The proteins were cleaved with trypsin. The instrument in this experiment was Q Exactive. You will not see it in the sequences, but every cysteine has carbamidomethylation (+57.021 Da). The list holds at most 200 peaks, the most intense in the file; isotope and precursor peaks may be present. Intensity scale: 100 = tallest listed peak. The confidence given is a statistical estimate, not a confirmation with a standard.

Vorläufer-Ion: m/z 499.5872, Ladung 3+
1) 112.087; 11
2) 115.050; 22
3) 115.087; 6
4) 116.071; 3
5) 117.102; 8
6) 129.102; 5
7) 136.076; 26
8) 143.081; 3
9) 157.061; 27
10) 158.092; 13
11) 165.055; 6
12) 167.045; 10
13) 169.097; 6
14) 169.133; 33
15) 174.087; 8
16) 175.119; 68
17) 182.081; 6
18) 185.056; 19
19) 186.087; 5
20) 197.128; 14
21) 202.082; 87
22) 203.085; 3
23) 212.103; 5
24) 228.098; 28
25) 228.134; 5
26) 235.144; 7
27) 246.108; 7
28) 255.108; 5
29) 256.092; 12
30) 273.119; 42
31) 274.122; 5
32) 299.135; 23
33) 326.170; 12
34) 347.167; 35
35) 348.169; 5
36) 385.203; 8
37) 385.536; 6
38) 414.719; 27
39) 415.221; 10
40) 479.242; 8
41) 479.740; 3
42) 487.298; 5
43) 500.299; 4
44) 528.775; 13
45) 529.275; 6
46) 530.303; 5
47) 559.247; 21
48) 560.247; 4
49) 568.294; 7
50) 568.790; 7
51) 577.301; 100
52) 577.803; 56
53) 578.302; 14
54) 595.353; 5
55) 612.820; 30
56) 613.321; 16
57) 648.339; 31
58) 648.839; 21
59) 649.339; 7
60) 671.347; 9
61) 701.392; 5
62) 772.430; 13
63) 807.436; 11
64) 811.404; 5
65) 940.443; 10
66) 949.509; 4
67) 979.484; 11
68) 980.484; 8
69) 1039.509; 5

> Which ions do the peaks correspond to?
- y1 +R, 175.119
- y3 +GD, 347.167
- y3++, 174.087
- y5 +PD, 559.247
- y7++ +LR, 414.719
- y8++ +E, 479.242
- y9++ +V, 528.775
- y10++ +P, 577.301
- y11++ +A, 612.820
- y12++ +A, 648.339
- b2 +SN, 202.082
- b3 +A, 273.119
- y1-NH3, 158.092
- y7-NH3, 811.404
- y8-NH3, 940.443
- y9-NH3, 1039.509
- y10-H2O++, 568.294
- y10-NH3++, 568.790
- b2-NH3, 185.056
- b3-H2O, 255.108
- b3-NH3, 256.092
- internal AA-CO, 115.087
- internal AA, 143.081
- internal AP, 169.097
- internal PV-CO, 169.133
- internal NA, 186.087
- internal PV, 197.128
- internal PVE, 326.170
- internal PVELR, 595.353
- imm(R-NH3), 112.087
- b2 M+1, 203.085
- b3 M+1, 274.122
- y3 M+1, 348.169
- y7++ M+1, 415.221
- y8++ M+1, 479.740
- y9++ M+1, 529.275
- y5 M+1, 560.247
- y10++ M+1, 577.803
- y10++ M+2, 578.302
- y11++ M+1, 613.321
- y12++ M+1, 648.839
- y12++ M+2, 649.339

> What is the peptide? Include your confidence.
* SNAAPVELRPDGDR 0.99

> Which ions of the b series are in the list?
b2 and b3.